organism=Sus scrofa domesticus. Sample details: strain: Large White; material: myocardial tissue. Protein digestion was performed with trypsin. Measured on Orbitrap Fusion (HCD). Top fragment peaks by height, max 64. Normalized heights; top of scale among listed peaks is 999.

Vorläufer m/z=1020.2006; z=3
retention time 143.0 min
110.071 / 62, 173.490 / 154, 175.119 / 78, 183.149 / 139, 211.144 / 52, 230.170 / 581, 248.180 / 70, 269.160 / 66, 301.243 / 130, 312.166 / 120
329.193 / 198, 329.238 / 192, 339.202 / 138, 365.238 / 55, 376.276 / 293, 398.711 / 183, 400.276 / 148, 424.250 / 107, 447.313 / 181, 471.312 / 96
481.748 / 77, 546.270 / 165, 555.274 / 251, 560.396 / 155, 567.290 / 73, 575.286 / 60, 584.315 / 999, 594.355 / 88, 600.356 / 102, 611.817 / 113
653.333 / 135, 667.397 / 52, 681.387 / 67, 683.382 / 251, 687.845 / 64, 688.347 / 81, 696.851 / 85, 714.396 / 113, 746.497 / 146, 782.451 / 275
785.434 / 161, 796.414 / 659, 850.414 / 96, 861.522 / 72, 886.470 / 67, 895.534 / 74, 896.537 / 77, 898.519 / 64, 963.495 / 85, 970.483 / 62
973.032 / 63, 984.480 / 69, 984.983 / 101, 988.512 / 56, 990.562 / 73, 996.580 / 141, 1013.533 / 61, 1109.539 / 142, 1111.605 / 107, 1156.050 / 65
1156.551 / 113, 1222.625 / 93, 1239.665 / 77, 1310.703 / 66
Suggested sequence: [TMT6plex]-H[Carbamidomethyl]GLSDPSEITSPIQAQDTIVVPSAPGR
Confidence in the match: 75%
Precursor neutral mass: 3057.580 Da
Annotation:
  110.071 immonium H
  175.119 y1
  183.149 int PI-CO
  211.144 int PI
  230.170 tag ion
  312.166 y3-NH3
  329.193 y3
  339.202 int PIQ
  398.711 b5++
  424.250 b1
  481.748 b7-H2O++
  546.270 b8-H2O++
  555.274 b8++
  567.290 y6-NH3
  584.315 y6
  594.355 b3
  611.817 b9++
  653.333 b10-H2O++
  681.387 b4
  683.382 y7
  696.851 b11-H2O++
  782.451 y8
  796.414 b5
  895.534 y9
  896.537 y9 13C
  996.580 y10
  1109.539 b8
  1111.605 y11
  1222.625 b9
  1239.665 y12
  1310.703 y13